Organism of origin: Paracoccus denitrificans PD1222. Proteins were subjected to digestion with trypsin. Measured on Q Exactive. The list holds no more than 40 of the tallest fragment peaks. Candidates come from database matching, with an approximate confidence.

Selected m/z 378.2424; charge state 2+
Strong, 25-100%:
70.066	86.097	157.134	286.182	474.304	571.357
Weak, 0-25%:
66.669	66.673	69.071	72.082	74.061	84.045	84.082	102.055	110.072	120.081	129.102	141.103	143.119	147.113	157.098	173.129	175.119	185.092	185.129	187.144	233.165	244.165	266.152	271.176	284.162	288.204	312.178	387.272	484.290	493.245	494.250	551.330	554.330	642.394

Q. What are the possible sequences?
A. LAPSVLR
Posterior probability: 0.99
Lower-ranked matches: n/a

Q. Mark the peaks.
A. 86.097 = imm. L/I; 286.182 = y5++; 70.066 = imm. P; 571.357 = y5+; 157.134 = a2+; 474.304 = y4+; 185.129 = b2+; 387.272 = y3+; 175.119 = y1+; 185.092 = internal PS; 157.098 = internal PS-CO; 72.082 = imm. V; 288.204 = y2+; 284.162 = internal PSV; 642.394 = y6+; 271.176 = y2-NH3+; 266.152 = internal PSV-H2O; 554.330 = y5-NH3+

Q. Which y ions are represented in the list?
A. y1, y2, y3, y4, y5 and y6.

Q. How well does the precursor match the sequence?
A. The computed m/z is 378.2423; the error is therefore +0.2 ppm.

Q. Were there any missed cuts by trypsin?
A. Zero missed sites.